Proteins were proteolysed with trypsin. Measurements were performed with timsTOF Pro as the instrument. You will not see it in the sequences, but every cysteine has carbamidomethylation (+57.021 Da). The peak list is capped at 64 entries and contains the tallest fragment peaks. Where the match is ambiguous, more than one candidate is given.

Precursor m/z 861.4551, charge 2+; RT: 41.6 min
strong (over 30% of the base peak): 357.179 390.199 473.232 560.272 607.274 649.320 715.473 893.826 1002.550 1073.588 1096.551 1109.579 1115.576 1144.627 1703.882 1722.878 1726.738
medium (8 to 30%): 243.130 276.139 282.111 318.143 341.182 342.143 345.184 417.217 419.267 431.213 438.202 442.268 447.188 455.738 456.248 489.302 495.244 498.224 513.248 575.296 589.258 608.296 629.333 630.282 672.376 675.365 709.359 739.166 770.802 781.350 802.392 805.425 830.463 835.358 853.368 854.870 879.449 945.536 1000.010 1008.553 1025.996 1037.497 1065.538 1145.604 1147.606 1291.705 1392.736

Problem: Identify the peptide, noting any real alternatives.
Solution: LQ[+0.9840]STFAAGDDILALSAK
Estimated confidence: 98%

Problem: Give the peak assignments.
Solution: y5 489.30, y7 715.47, y9 945.54, y10 1002.55, y11 1073.59, y12 1144.63, y13 1291.71, y14 1392.74, b2 243.13, b4 431.21, b6 649.32, b5-H2O 560.27

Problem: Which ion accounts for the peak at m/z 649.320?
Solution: That peak, m/z 649.320, is b6: the first 6 residues (LQSTFA), charge 1+.